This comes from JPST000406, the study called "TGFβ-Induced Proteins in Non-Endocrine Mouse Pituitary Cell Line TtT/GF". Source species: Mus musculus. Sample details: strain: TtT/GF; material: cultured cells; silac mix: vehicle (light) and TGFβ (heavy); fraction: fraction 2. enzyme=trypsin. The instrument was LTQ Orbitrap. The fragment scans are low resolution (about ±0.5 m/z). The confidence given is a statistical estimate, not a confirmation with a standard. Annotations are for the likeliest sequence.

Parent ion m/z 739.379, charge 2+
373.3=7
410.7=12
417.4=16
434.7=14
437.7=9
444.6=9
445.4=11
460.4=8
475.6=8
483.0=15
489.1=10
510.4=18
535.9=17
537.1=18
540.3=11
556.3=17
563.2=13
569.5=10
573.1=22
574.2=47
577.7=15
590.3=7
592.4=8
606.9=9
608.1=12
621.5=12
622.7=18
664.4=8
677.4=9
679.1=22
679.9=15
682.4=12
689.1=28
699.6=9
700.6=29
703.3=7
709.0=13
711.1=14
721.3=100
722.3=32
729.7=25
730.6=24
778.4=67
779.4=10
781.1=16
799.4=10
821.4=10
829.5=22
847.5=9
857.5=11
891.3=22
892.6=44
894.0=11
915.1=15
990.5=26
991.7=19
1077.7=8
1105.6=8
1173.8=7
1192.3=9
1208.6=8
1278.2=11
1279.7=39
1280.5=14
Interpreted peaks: 417.4: y3, 778.4: y6, 891.3: y7, 990.5: y8, 1105.6: y9, 1279.7: y11, 689.1: y12++, 373.3: b4, 799.4: b8, 682.4: b7-H2O, 779.4: y6 isotope, 991.7: y8 isotope, 1280.5: y11 isotope
Candidate peptides:
#1 TPSSDVLVFDYTK[+6.0201] (confidence 0.99)
PTMs: a heavy SILAC label on K13; Elemental formula: C61[13C]6H102N14O23; Calculated mass: 1476.7444 Da; Bond coverage: 8 of 12; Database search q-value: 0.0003; Observed mass: 1476.743 Da; Order taken from the database: F9-D10, Y11-K13